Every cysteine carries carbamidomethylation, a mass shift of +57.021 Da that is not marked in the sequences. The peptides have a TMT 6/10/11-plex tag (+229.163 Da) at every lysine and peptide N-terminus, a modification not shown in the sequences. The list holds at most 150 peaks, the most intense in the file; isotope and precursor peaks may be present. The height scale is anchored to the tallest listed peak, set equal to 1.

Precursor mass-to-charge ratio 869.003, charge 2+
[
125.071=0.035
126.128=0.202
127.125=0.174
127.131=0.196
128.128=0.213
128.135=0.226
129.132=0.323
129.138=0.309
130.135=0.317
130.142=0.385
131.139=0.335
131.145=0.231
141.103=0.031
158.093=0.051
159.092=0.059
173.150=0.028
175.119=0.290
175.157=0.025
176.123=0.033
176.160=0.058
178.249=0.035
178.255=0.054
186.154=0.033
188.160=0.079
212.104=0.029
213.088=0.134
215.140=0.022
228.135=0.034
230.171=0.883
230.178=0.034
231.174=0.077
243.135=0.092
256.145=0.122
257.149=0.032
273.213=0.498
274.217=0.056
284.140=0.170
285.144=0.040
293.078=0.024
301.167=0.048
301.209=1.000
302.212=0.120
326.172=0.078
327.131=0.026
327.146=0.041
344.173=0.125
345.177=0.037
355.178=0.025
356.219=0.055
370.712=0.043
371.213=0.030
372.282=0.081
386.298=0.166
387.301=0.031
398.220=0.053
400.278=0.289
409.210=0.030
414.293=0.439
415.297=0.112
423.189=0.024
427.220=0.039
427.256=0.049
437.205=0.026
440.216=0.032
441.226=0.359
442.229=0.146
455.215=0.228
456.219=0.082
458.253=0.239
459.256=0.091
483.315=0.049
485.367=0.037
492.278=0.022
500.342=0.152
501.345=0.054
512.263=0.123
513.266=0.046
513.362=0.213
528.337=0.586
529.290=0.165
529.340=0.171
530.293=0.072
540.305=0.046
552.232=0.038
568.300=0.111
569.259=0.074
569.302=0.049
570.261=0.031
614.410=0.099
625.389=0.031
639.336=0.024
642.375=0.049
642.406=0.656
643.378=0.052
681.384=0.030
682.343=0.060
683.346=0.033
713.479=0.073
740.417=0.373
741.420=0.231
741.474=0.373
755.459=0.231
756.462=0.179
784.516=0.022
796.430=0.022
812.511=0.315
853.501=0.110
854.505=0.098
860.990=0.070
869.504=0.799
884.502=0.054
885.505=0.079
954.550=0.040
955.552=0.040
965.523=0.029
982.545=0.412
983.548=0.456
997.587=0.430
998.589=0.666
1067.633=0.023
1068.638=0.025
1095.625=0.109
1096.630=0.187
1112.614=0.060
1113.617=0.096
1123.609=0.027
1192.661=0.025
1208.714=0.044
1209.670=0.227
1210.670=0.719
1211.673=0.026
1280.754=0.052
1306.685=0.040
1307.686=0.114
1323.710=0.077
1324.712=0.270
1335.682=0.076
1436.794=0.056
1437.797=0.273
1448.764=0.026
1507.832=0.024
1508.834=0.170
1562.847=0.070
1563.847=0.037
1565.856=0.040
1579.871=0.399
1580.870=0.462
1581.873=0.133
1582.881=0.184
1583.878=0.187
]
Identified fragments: y1 +R = 175.119 | y3 +PW = 458.253 | y4 +A = 529.290 | y5 +I = 642.375 | y6 +I = 755.459 | y7 +E = 884.502 | y8 +L = 997.587 | y9 +D = 1112.614 | y10 +P = 1209.670 | y11 +N = 1323.710 | y12 +L = 1436.794 | b1 +A = 301.209 | b2 +L = 414.293 | b3 +N = 528.337 | b4 +P = 625.389 | b5 +D = 740.417 | b6 +L = 853.501 | b7 +E = 982.545 | b8 +I = 1095.625 | b9 +I = 1208.714 | y1-NH3 = 158.093 | y2-NH3 = 344.173 | y3-NH3 = 441.226 | y4-NH3 = 512.263 | y11-NH3 = 1306.685 | b7-NH3 = 965.523 | a1 = 273.213 | a2 = 386.298 | a3 = 500.342 | a7 = 954.550 | a8 = 1067.633 | int. NP = 212.104 | int. PD = 213.088 | int. LE-CO = 215.140 | int. LN = 228.135 | int. LE = 243.135 | int. PW-CO = 256.145 | int. PW = 284.140 | int. PDL = 326.172 | int. NPD = 327.131 | int. APW = 355.178 | int. LEI = 356.219 | int. EIIA = 427.256 | int. LNPD = 440.216 | int. PDLE = 455.215 | int. PDLEI = 568.300 | int. PDLEII = 681.384 | immonium W = 159.092 | intact tag = 230.171 | reporter = 126.128 | reporter = 127.125 | reporter = 127.131 | reporter = 128.128 | reporter = 128.135 | reporter = 129.132 | reporter = 129.138 | reporter = 130.135 | reporter = 130.142 | reporter = 131.139 | reporter = 131.145 | y1+i = 176.123 | intact tag+i = 231.174 | int. PW-CO+i = 257.149 | a1+i = 274.217 | int. PW+i = 285.144 | b1+i = 302.212 | y2-NH3+i = 345.177 | a2+i = 387.301 | b2+i = 415.297 | y3-NH3+i = 442.229 | int. PDLE+i = 456.219 | y3+i = 459.256 | a3+i = 501.345 | y4-NH3+i = 513.266 | b3+i = 529.340 | y4+i = 530.293 | int. PDLEI+i = 569.302 | b5+i = 741.420 | y6+i = 756.462 | b6+i = 854.505 | a7+i = 955.552 | b7+i = 983.548 | a8+i = 1068.638
Candidates, best first:
- ALNPDLEIIAPWR (near certain, 99%)
Formula: C78[13C]4H130N19[15N]O21 | Bond coverage: 11 of 12 | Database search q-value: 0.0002 | Protein match: Argininosuccinate synthase (argG, B8FWX2) | Residues: 132-144 | Protein's organism: Desulfitobacterium hafniense | Neutral mass: 1735.991 Da

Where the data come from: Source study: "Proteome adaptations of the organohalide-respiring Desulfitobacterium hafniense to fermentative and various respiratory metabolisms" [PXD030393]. Material from Desulfitobacterium hafniense DCB-2 was analysed. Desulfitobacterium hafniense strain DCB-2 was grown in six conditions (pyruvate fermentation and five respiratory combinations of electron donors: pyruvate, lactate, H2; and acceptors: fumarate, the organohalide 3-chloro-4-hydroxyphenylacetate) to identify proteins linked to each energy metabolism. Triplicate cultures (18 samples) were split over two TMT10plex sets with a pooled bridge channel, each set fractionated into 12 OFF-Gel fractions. The sample: strain: DCB-2; material: cells; extract: OFF-Gel peptide fraction; fraction: 02. The peptides come from proteins digested with trypsin. Precursors were fragmented using HCD; instrument: Orbitrap Fusion Lumos.